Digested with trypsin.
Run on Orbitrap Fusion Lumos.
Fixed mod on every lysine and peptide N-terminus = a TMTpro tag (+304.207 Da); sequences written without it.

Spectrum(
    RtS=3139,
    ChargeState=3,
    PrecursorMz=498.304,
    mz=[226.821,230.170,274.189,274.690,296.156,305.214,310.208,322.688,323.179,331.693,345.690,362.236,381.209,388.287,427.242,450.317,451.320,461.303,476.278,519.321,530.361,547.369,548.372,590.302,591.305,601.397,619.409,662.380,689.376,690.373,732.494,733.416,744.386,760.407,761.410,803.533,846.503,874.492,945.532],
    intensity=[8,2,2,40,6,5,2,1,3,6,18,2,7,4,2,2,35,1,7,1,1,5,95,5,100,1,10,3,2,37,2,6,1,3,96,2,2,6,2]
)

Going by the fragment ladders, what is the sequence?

The precursor, m/z 498.304 with charge state 3+, has neutral mass 1491.890 Da.

y ladder, starting at 19.018 for water plus a proton, read from the C-terminus:
y1 451.320: +432.302 = K(+304.21)
y2 548.372: +97.052 = P
y3 619.409: +71.037 = A
y4 732.494: +113.085 = L/I
y5 803.533: +71.039 = A
Last y -> MH+ (whole peptide): 689.36 = an unread stretch

Reading from the N-terminal end, the b series starts at a proton (1.007):
b1 362.236: +361.229 = G with the terminal +304.21
b2 476.278: +114.042 = N
b3 591.305: +115.027 = D
b4 690.373: +99.068 = V
b5 761.410: +71.037 = A
b6 874.492: +113.082 = L/I
b7 945.532: +71.040 = A
Subtracting water and the last b ion from MH+: 529.35 = maybe K(+304.21) + P; order not shown

Match: GNDVALAPK, calculated mass 1491.891 Da. Telling L from I takes more than these masses.

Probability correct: 99%
Annotated peaks:
| m/z | ion |
|---|---|
| 591.305 | b3 |
| 761.410 | b5 |
| 548.372 | y2 |
| 274.690 | y2^2 |
| 690.373 | b4 |
| 451.320 | y1 |
| 619.409 | y3 |
| 476.278 | b2 |
| 874.492 | b6 |
| 733.416 | a5 |
| 305.214 | cleaved tag |
| 662.380 | a4 |
| 945.532 | b7 |
| 732.494 | y4 |
| 846.503 | a6 |
| 310.208 | y3^2 |
| 362.236 | b1 |
| 803.533 | y5 |
| 530.361 | y2-H2O |
| 744.386 | b5-NH3 |
| 601.397 | y3-H2O |